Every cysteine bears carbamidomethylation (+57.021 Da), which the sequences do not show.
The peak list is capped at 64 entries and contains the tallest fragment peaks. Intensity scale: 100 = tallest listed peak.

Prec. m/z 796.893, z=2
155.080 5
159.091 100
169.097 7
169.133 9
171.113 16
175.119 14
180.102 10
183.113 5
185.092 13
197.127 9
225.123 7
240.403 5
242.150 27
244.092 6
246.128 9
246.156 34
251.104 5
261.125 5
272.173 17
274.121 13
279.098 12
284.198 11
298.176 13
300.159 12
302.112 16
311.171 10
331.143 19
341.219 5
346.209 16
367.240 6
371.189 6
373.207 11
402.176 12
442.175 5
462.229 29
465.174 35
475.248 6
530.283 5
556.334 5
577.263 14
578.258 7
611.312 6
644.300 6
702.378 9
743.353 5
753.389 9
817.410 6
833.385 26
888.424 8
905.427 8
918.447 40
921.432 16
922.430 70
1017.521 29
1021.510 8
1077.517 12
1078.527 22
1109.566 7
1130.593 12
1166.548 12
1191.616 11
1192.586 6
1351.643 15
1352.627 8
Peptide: LQCLGVPTFN(+0.98)TDAR
P(correct): 0.99
Calculated monoisotopic mass: 1591.7664 Da
Backbone bonds with an ion: 9 of 13
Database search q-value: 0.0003
From protein: Long-chain-fatty-acid-CoA ligase (Acyl-CoA synthetase (AMP-forming)/AMP-acid ligase II) (fadD, Q1LK14)
Residues the ladder does not order: L1-Q2, P7-F9, T11-D12
Peak identities:
175.12 y1
246.16 y2
462.23 y4
577.26 y5
922.43 y8
1021.51 y9
1078.53 y10
1191.62 y11
1351.64 y12
242.15 b2
402.18 b3
225.12 b2-NH3
298.18 internal VPT
331.14 internal CLG

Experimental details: This one is from Cupriavidus metallidurans CH34. Recorded for this sample: medium: Tris-buffered mineral salt medium with sodium gluconate. The digestion used trypsin. Instrument: Orbitrap Exploris 480 (fragmentation by HCD).